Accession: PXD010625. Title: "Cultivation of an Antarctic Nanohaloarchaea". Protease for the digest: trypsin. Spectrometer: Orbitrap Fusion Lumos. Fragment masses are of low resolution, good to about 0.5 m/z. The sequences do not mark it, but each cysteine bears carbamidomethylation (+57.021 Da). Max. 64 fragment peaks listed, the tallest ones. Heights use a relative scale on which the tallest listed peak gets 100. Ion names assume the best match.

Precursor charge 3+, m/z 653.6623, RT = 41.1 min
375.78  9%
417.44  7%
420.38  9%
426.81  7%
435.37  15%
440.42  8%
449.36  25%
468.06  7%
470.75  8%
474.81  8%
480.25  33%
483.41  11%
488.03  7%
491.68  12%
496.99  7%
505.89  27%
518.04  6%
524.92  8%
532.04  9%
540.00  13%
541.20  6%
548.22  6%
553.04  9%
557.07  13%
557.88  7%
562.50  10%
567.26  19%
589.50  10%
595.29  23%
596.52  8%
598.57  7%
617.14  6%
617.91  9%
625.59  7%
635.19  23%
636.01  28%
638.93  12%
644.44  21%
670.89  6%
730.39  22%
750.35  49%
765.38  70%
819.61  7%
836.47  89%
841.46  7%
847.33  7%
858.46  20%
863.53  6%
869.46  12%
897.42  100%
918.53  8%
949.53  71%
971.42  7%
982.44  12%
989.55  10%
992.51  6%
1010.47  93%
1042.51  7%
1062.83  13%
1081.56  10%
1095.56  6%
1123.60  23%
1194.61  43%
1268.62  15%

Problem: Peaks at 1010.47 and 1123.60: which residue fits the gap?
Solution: The residue mass of leucine or isoleucine (L/I) is 113.08, which matches the gap of 113.13.

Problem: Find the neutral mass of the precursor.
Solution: 1957.965 Da, i.e. (m/z − 1.00728) × 3.

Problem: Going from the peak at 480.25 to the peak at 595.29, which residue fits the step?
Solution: The match is aspartate (D): gap 115.04, residue mass 115.03.

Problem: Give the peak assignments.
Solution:
480.25: y4
595.29: y5 +D
765.38: y7 +LG
836.47: y8 +A
949.53: y9 +L
532.04: y10++ +L
858.46: y16++
750.35: b7
375.78: b7++
897.42: b8 +F
449.36: b8++
1010.47: b9 +L
505.89: b9++
1123.60: b10 +L
562.50: b10++
1194.61: b11 +A
992.51: b9-H2O

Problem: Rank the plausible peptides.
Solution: SRGDGYNFLLALGDSFAR [99%]